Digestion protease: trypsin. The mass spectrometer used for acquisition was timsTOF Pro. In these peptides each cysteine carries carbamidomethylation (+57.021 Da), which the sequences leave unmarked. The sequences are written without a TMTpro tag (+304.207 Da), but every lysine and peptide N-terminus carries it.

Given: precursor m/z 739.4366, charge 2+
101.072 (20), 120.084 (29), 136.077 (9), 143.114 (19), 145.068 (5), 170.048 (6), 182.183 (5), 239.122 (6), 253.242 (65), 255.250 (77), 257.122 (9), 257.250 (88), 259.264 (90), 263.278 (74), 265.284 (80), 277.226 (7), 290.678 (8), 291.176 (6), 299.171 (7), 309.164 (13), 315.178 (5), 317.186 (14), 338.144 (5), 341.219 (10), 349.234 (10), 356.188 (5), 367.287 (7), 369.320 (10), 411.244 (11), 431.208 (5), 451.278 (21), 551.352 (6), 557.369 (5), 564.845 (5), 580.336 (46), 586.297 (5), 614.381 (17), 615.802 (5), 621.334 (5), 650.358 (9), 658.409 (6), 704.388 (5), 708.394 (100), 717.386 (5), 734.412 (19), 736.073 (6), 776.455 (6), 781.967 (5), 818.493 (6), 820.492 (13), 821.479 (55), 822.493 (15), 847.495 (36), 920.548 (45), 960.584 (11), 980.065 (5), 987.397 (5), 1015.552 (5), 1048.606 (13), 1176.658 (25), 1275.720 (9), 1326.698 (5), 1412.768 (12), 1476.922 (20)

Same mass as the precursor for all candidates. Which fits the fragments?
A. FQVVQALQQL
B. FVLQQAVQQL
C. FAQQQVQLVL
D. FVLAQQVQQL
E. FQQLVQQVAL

Answer: E (FQQLVQQVAL). Matched b and y fragment ions: 1 for A, 2 for B, 0 for C, 1 for D and 7 for E.

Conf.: high, 99%
Identified fragments:
  299.171 QVA internal
  356.188 VQQ internal
  580.336 b2
  708.394 b3
  821.479 b4
  920.548 b5
  1048.606 b6
  1176.658 b7
  1275.720 b8